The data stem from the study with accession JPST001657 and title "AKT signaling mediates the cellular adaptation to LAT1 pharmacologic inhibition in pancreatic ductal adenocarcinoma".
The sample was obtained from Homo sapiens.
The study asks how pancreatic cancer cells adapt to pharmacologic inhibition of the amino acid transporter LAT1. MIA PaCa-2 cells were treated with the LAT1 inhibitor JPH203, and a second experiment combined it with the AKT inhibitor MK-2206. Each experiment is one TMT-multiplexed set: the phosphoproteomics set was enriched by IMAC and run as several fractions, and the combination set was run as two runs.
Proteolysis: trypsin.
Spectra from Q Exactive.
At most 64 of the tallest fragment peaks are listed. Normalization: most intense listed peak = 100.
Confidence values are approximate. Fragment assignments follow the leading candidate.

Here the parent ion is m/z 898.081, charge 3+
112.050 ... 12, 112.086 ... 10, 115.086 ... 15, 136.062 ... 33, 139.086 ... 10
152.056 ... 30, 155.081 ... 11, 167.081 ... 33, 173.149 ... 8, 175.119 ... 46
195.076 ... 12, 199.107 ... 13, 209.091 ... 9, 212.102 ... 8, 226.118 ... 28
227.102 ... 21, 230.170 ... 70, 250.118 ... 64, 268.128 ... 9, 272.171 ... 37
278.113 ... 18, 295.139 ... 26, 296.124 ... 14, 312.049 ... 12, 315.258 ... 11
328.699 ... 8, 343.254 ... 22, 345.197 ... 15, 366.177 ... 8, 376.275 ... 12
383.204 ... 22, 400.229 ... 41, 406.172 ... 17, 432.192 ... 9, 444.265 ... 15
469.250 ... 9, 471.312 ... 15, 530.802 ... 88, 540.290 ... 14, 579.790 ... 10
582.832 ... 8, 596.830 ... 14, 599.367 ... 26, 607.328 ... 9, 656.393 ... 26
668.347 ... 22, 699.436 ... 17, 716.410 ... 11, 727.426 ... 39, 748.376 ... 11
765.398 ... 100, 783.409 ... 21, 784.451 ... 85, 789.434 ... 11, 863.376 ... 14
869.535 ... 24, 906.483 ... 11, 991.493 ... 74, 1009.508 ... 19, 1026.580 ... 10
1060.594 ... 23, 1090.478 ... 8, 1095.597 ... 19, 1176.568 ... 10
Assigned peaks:
  112.086 immonium R-NH3
  155.081 int. PG
  175.119 y1
  199.107 int. PE-CO
  209.091 int. PE-H2O
  226.118 int. PQ
  227.102 int. PE
  230.170 cleaved tag
  315.258 a1
  343.254 b1
  383.204 y3-NH3
  400.229 y3
  432.192 y8++
  469.250 y4-H3PO4
  471.312 b2
  540.290 y5-H3PO4
  599.367 b3
  656.393 b4
  668.347 y7-H3PO4
  699.436 a5
  727.426 b5
  765.398 y8-H3PO4
  784.451 b6
  863.376 y8
  991.493 y10-H3PO4
  1026.580 b8
  1095.597 b9-H3PO4
Likeliest peptide: (+229.16)-LQQGAGLES(+79.97)PQGQPEPGAAS(+79.97)PQR
Estimated confidence: confident
Modified residues: a TMT 6/10/11-plex tag on the N-terminus, phosphorylation on S9 and phosphorylation on S20
Theoretical neutral mass: 2691.2258 Da
Matched intensity: 53%
Source protein: Coiled-coil domain-containing protein 86 (CCDC86, Q9H6F5)
Species: Homo sapiens
Precursor neutral mass: 2691.221 Da
Order not shown by the fragments: L7-E8, S9-E15, P16-S20, P21-Q22